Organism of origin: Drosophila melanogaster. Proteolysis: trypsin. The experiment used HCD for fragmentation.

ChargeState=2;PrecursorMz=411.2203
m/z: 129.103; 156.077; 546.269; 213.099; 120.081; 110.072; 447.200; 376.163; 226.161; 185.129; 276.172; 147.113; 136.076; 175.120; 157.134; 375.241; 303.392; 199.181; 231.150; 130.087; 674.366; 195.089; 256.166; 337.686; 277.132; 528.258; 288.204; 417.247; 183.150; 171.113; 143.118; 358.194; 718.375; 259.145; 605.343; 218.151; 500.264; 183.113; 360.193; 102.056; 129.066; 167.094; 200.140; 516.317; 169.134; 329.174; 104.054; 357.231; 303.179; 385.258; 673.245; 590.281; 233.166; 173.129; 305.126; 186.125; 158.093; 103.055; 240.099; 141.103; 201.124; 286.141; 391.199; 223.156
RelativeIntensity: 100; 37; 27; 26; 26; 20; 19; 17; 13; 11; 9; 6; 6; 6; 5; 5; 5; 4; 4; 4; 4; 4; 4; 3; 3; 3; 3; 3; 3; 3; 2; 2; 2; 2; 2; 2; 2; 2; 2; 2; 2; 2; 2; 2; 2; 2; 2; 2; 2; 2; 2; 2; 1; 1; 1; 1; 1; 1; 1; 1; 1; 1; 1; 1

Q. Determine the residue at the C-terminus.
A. Histidine (H).

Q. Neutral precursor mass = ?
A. 820.426 Da. Working: subtract the proton mass 1.00728 from the m/z, then multiply by 2.

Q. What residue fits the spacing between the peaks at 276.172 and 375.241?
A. The spacing comes out at 99.069. That corresponds to valine (V), residue mass 99.068.

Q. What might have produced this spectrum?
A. FKVAYGH - high

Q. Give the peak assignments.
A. y1 (156.077) | y2 (213.099) | y3 (376.163) | y4 (447.200) | y5 (546.269) | y6 (674.366) | y6^2 (337.686) | b2 (276.172) | b3 (375.241) | y2-H2O (195.089) | y6-NH3^2 (329.174) | b2-NH3 (259.145) | b3-H2O (357.231) | int VA-CO (143.118) | int VA (171.113) | int VAYG (391.199) | imm H (110.072) | imm F (120.081) | imm Y (136.076)